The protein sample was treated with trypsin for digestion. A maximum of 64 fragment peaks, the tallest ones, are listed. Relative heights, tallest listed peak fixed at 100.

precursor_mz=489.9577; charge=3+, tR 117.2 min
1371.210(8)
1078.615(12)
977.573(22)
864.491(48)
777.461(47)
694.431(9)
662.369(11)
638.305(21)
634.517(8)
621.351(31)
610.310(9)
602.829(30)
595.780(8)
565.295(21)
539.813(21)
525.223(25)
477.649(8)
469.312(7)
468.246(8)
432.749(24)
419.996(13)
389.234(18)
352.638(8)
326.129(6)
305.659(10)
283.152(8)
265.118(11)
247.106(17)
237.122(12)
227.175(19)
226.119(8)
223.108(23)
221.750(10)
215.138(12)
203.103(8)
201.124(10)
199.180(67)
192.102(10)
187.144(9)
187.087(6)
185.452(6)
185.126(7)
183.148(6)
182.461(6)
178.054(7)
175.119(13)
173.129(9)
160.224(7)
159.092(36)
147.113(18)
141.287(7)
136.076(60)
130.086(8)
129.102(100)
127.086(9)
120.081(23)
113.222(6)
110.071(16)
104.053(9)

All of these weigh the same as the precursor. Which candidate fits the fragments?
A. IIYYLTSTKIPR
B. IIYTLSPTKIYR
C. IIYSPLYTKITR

B; IIYTLSPTKIYR. Ion matches (b and y): 5 for A, 10 for B and 5 for C.

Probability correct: 99%
Peak assignments:
Y immonium 136.076
y1 175.119
a2 199.180
b2 227.175
y6^2 389.234
y7^2 432.749
y9^2 539.813
y10^2 621.351
y6 777.461
y7 864.491
y8 977.573
y9 1078.615